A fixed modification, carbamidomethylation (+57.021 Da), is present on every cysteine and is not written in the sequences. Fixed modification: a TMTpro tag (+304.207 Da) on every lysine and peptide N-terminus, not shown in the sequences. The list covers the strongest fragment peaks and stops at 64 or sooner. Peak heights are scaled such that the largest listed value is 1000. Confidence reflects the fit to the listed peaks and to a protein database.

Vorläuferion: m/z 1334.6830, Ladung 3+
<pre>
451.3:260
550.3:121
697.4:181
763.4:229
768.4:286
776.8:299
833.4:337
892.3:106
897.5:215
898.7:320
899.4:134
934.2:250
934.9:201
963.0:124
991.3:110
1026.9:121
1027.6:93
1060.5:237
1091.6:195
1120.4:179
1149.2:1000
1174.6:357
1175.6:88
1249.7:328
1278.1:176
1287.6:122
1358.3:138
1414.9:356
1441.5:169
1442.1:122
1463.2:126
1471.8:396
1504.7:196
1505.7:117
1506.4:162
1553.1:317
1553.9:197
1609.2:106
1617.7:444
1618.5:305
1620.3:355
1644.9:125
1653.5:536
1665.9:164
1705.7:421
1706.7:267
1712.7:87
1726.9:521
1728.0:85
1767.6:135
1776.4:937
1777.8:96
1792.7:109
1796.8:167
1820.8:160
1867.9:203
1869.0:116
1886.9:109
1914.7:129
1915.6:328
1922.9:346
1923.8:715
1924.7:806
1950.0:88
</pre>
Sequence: LTEDEVEKLMAGQEDSNGCINYEAFVK (confidence 99%)
PTMs: only the fixed ones
Elemental formula: C155[13C]21H280N36[15N]6O58S2
Calculated mass: 4001.0220 Da
Precursor error: +1.3 ppm
Bond coverage: 23 of 26
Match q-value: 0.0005
Species: Homo sapiens
Observed mass: 4001.027 Da
Residues whose order the peaks leave open: T2-D4, S16-N17
Assigned peaks:
451.3	y1
550.3	y2
697.4	y3
763.4	b4
768.4	y4
776.8	b8++
833.4	b9++
892.3	b5
897.5	y5
899.4	b10++
934.9	b11++
963.0	b12++
991.3	b6
1026.9	b13++
1060.5	y6
1091.6	b14++
1120.4	b7
1149.2	b15++
1174.6	y7
1175.6	y7 iso1
1249.7	b17++
1278.1	b18++
1287.6	y8
1358.3	b19++
1414.9	b20++
1441.5	y20++
1471.8	b21++
1504.7	y10
1505.7	y10 iso1
1506.4	y21++
1553.1	b22++
1609.2	b23-NH3++ or b23-H2O++
1617.7	b23++
1620.3	y23++
1653.5	b24++
1665.9	b9
1705.7	y12
1706.7	y12 iso1
1726.9	b25++
1776.4	b26++
1792.7	y26++
1796.8	b10
1820.8	y13
1867.9	b11
1869.0	b11 iso1
1950.0	y14

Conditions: Source organism: Homo sapiens. Peptides were generated by digestion with trypsin. Mass spectrometer: Orbitrap Fusion Lumos. Fragmentation method: CID. Fragment tolerance: 0.5 m/z.